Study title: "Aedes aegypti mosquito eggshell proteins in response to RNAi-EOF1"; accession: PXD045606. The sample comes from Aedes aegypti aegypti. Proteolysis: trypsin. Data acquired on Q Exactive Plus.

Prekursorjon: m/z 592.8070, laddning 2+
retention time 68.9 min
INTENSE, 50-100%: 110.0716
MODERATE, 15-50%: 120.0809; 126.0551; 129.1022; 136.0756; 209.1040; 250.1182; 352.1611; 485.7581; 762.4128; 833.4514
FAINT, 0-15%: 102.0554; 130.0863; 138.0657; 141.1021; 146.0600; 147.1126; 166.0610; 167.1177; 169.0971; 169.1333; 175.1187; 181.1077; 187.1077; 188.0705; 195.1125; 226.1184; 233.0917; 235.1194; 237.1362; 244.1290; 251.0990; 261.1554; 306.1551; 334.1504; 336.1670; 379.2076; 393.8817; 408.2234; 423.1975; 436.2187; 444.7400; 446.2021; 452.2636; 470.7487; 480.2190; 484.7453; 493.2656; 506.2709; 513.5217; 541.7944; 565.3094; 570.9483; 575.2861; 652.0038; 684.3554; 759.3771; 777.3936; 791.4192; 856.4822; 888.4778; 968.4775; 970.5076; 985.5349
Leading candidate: DVHAGLPSFNK (prob. 99%)
Elemental formula: C53H81N15O16 | Mass error: +0.7 ppm | Bonds covered: 7 of 10
Assignments: imm H = 110.0716 | imm F = 120.0809 | y1-H2O = 129.1022 | y1-NH3 = 130.0863 | y1 = 147.1126 | int(HA-CO) = 181.1077 | a2 = 187.1077 | int(HA) = 209.1040 | int(VH) = 237.1362 | y2-NH3 = 244.1290 | y2 = 261.1554 | b3-H2O = 334.1504 | b3 = 352.1611 | int(HAGL) = 379.2076 | y3 = 408.2234 | b4 = 423.1975 | int(PSFN) = 446.2021 | b5 = 480.2190 | y9++ = 485.7581 | b8-H2O = 759.3771 | y7 = 762.4128 | b8 = 777.3936 | y8 = 833.4514 | y9 = 970.5076